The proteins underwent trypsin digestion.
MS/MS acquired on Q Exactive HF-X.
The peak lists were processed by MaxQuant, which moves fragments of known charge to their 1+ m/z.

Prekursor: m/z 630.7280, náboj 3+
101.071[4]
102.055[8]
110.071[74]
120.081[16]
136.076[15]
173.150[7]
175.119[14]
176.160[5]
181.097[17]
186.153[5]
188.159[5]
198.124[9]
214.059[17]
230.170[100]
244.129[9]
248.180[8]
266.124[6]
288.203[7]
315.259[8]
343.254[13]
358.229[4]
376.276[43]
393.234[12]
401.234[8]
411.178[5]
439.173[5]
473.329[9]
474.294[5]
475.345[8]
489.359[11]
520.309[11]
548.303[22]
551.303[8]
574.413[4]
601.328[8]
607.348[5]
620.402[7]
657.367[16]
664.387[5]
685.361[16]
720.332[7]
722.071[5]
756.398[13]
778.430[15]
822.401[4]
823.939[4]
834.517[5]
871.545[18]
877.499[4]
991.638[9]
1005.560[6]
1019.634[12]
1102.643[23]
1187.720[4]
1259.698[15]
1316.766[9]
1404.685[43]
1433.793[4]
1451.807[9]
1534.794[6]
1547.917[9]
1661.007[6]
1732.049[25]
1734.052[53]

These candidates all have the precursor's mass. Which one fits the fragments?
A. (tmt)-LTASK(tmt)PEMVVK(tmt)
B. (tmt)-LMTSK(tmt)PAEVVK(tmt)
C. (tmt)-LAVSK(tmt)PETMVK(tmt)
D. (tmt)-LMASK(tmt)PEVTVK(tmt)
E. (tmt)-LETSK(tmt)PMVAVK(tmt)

B = (tmt)-LMTSK(tmt)PAEVVK(tmt). Matched ions (b and y): 6 for A, 10 for B, 4 for C, 5 for D and 4 for E.

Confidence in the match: 99%
Assignments: immonium E (102.055), intact tag (230.170), a1 (315.259), b1 (343.254), y1 (376.276), b2 (474.294), y2 (475.345), y3 (574.413), y6 (871.545), a5 (991.638), b5 (1019.634), b7 (1187.720), b8 (1316.766), y10 (1547.917)